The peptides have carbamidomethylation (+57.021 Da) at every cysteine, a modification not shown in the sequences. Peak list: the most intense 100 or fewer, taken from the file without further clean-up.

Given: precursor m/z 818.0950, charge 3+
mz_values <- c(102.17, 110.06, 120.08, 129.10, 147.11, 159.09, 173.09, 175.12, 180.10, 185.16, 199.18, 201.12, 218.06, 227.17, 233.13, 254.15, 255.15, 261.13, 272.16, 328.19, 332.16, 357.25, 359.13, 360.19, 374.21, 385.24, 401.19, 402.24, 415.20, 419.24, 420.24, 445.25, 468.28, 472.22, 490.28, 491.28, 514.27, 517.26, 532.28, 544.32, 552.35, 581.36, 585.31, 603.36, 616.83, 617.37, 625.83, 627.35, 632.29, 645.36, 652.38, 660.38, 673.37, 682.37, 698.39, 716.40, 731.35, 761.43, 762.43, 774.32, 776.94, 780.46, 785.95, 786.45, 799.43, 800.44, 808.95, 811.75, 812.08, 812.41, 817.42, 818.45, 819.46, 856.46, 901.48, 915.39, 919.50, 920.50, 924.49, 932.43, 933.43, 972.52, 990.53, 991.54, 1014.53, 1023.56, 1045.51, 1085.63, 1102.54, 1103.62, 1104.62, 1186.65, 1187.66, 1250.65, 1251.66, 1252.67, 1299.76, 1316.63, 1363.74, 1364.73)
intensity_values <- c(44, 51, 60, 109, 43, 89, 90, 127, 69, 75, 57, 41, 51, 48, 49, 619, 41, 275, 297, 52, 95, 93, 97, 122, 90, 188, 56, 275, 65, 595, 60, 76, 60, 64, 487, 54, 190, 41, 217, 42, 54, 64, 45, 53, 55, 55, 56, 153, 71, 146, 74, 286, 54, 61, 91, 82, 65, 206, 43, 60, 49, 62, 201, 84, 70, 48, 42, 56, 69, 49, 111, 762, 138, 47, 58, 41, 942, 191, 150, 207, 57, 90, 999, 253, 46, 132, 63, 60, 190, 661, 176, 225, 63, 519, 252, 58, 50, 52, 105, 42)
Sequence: GDWIKPGAVVIDVGINSVDDPSAK
Assignment confidence: strong, 90%
Formula: C109H174N28O36
Explained intensity: 12%
Backbone bonds with an ion: 13 of 23
Species: Marchantia polymorpha
Observed mass: 2451.263 Da
Order taken from the database: G1-W3, K5-V9, D12-V13, N16-S17, P21-A23
Fragment assignments:
402.24  y(4)
932.43  y(9)
1102.54  y(11)
924.49  b(9)
1023.56  b(10)
129.10  y(1)-18
359.13  b(3)
159.09  immonium W
632.29  y(6)
731.35  y(7)
472.22  b(4)
1045.51  y(10)
933.43  y(9) M+1
401.19  y(8)-17(2+)
1316.63  y(13)
147.11  y(1)
517.26  y(5)
201.12  y(2)-17
Likely interfering peptide: ATVIM[Oxidation]LATGTGIAPFR [z=2] - b(2) 173.09, y(1) 175.12, b(3) 272.16, b(4) 385.24, y(3) 419.24, y(4) 490.28, b(5) 532.28, y(5) 603.36, b(6) 645.36, y(6) 660.38, b(7) 716.40, y(7) 761.43, y(8) 818.45, y(9) 919.50, y(10) 990.53, y(11) 1103.62, y(12) 1250.65, y(13) 1363.74

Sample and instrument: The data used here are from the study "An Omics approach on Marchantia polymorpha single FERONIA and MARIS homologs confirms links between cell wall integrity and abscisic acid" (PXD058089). Derived from Marchantia polymorpha. Sample details: run type: fraction series; material: thallus with rhizoids; pooled conditions: Tak-1, Tak-2, Mpfer-1, Mpmri-1; extract: strong cation exchange fractionation; fraction: SCX fraction 7. Proteins were digested with trypsin. Data were collected with HCD fragmentation on Q Exactive Plus.